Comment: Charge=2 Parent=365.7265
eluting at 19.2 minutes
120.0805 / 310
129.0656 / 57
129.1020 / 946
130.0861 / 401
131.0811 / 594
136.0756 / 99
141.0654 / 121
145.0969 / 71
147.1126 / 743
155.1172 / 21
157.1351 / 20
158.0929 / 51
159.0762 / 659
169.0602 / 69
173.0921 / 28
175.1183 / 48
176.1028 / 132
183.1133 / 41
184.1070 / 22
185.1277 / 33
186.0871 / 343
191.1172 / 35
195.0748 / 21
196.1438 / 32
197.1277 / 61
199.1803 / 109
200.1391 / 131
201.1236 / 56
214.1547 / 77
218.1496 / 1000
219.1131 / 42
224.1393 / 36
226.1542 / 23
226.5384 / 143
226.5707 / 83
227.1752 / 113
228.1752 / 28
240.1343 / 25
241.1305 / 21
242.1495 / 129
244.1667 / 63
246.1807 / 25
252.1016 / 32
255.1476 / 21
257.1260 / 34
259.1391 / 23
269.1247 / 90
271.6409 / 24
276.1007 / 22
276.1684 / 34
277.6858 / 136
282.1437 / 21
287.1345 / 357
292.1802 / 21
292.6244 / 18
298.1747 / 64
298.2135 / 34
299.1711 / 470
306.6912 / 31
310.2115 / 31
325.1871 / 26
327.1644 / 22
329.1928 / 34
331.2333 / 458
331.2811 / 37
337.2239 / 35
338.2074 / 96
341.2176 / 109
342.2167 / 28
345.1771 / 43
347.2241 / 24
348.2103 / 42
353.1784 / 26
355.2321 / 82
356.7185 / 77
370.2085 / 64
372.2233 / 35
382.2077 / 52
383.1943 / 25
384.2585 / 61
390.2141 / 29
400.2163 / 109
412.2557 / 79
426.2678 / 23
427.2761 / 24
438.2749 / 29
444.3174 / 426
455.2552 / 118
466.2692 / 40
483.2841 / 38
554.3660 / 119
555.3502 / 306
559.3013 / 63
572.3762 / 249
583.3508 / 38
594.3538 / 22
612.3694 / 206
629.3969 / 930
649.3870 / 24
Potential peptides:
1. TGQLIAK - 99%
Modified residues: none
Error: -0.1 ppm
Explained intensity: 75%
Bond coverage: 6 of 6
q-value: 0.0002
Organism: Fervidobacterium pennivorans
Measured neutral mass: 729.438 Da
Residues the ladder does not order: none
Peak assignments: 129.1020 [y1-H2O] | 130.0861 [y1-NH3] | 131.0811 [a2] | 141.0654 [b2-H2O] | 147.1126 [y1] | 157.1351 [IA-CO internal] | 158.0929 [GQ-CO internal] | 159.0762 [b2] | 185.1277 [IA internal] | 186.0871 [GQ internal] | 199.1803 [LI-CO internal] | 200.1391 [y2-H2O] | 201.1236 [y2-NH3] | 214.1547 [QL-CO internal] | 218.1496 [y2] | 227.1752 [LI internal] | 242.1495 [QL internal] | 259.1391 [a3] | 269.1247 [b3-H2O] | 287.1345 [b3] | 298.2135 [LIA internal] | 299.1711 [GQL internal] | 306.6912 [y6-NH3++] | 331.2333 [y3] | 355.2321 [QLI internal] | 356.7185 [precursor-H2O++] | 372.2233 [a4] | 382.2077 [b4-H2O] | 383.1943 [b4-NH3] | 400.2163 [b4] | 412.2557 [GQLI internal] | 426.2678 [QLIA internal] | 444.3174 [y4] | 555.3502 [y5-NH3] | 572.3762 [y5] | 612.3694 [y6-NH3] | 629.3969 [y6]

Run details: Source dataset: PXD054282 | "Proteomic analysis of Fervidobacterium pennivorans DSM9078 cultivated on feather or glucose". The sample was obtained from Fervidobacterium pennivorans DSM 9078. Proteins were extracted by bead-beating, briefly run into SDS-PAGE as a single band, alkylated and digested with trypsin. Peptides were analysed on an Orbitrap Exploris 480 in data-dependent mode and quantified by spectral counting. The sample: strain: DSM 9078; genome: CP003260. The peptides result from digestion with trypsin. The instrument was Orbitrap Exploris 480.